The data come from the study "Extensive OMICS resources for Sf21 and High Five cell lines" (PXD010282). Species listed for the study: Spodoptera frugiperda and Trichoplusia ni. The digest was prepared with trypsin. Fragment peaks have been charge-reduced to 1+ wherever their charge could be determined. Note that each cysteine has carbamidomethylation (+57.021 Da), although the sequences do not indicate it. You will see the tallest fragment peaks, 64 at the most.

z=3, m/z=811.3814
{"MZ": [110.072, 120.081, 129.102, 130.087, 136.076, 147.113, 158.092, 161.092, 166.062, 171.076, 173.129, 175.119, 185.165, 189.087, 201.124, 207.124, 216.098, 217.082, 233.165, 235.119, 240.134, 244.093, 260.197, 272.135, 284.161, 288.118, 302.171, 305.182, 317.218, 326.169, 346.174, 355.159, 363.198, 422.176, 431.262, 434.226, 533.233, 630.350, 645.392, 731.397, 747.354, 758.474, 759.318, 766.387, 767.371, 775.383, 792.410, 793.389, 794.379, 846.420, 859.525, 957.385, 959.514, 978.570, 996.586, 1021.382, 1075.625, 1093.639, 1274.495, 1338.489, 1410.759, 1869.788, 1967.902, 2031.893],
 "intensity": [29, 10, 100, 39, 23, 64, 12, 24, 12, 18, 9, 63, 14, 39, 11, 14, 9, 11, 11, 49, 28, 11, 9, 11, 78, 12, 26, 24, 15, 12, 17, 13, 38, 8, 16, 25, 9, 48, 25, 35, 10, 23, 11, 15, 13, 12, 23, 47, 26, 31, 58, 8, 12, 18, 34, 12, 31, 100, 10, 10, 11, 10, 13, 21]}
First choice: TSLVGSM(+15.99)GHQSDEQLDTPVEGTK
Confidence in the match: 90%
Could also be: none
Theoretical neutral mass: 2431.1173 Da; Intensity explained: 41%; Bond coverage: 10 of 22; Measured neutral mass: 2431.122 Da
Fragment ions: 110.072 Imm-H, 129.102 y_1-H2O, 130.087 y_1-NH3, 147.113 y_1, 161.092 a_2, 171.076 b_2-H2O, 189.087 b_2, 284.161 b_3-H2O, 288.118 int. EGT, 302.171 b_3, 305.182 y_3, 326.169 int. PVE, 434.226 y_4, 630.350 y_6, 731.397 y_7, 846.420 y_8, 959.514 y_9, 1967.902 y_19-CH4SO, 2031.893 y_19
Likely also present: KENEEEM(+15.99)DTSEPHTLTINGLK [z=3] - 260.197 y_2, 317.218 y_3, 431.262 y_4, 645.392 y_6, 758.474 y_7, 759.318 b_6, 859.525 y_8, 996.586 y_9, 1021.382 b_8, 1093.639 y_10, 1410.759 y_13